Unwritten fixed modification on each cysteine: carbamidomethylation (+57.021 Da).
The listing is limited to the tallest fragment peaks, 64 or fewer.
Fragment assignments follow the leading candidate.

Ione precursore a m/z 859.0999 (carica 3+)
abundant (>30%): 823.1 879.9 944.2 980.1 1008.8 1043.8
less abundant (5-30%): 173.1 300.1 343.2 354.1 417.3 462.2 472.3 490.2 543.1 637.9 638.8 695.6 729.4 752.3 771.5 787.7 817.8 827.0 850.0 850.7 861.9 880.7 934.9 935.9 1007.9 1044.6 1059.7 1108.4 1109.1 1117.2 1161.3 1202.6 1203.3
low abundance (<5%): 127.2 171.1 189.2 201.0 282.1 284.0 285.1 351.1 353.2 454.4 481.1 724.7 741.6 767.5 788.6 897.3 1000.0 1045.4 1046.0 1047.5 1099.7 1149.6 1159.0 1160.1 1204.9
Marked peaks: {"y11": 1047.5, "y13^2+ +AR": 637.9, "y14^2+ +D": 695.6, "y16^2+ +AL": 787.7, "y17^2+ +A": 823.1, "y18^2+ +L": 879.9, "y19^2+ +E": 944.2, "y21^2+ +GA": 1007.9, "y22^2+ +A": 1043.8, "y23^2+ +E": 1108.4, "y25^2+ +ST": 1202.6, "b2 +AT": 173.1, "b5 +STE": 490.2, "b4-18": 343.2, "b5-18": 472.3}
Ranking:
1. ATSTEAGAELAALDARPSATAAGSVMR (confidence 99%)
Modified residues: none
Formula: C105H179N33O40S
Mass error: +2.8 ppm
Measured neutral mass: 2574.278 Da

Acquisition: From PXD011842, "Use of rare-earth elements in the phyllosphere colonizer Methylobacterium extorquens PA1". The specimen is from Methylorubrum extorquens PA1. Sample details: strain: PA1; material: bacterial cells. Digestion of the proteins employed trypsin. These are HCD spectra acquired on Orbitrap Fusion. Fragment m/z values are accurate only to about 0.5.